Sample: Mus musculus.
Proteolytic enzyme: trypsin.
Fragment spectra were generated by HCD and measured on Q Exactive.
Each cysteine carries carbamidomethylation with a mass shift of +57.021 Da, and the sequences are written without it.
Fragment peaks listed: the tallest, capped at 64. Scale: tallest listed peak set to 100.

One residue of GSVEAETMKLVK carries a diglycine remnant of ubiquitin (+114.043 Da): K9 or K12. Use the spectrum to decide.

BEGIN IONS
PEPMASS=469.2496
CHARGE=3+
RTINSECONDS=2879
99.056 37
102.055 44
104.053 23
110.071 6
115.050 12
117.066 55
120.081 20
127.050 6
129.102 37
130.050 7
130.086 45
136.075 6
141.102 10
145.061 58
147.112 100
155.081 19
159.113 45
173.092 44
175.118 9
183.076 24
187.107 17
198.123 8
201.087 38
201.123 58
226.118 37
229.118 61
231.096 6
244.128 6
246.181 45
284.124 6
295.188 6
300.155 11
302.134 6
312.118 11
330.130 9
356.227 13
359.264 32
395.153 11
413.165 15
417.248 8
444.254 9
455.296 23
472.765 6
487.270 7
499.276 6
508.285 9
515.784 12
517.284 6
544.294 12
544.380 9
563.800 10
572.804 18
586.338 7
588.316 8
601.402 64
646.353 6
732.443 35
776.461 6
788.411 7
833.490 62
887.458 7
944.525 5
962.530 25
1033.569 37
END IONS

The modification resides on K9; written in full, GSVEAETMK[+114.0429]LVK. When tested against y1 at 147.112, y2 at 246.181 and y3 at 359.264, the placement at K9 holds and the placement at K12 does not.

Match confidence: 99%
Assignments: 147.112 (y1), 601.402 (y4), 833.490 (y6), 229.118 (internal VE), 201.123 (internal VE-CO), 145.061 (b2), 117.066 (a2), 159.113 (internal SV-CO), 246.181 (y2), 130.086 (y1-NH3), 173.092 (internal EA-CO), 102.055 (imm E), 201.087 (internal EA), 129.102 (y1-H2O), 226.118 (b3-H2O), 1033.569 (y8), 732.443 (y5), 359.264 (y3), 962.530 (y7), 183.076 (internal EA-H2O), 104.053 (imm M), 455.296 (internal K[+114.0429]LV), 572.804 (y9-H2O²⁺), 187.107 (internal SV), 356.227 (internal K[+114.0429]L), 300.155 (internal VEA), 312.118 (internal EAE-H2O), 330.130 (internal EAE), 508.285 (y8-H2O²⁺), 588.316 (internal TMK[+114.0429]L), 417.248 (y6²⁺), 487.270 (internal MK[+114.0429]L), 586.338 (internal MK[+114.0429]LV), 302.134 (internal AET), 244.128 (b3), 517.284 (y8²⁺), 231.096 (internal ET), 284.124 (internal AET-H2O), 127.050 (b2-H2O), 472.765 (y7-H2O²⁺), 944.525 (y7-H2O)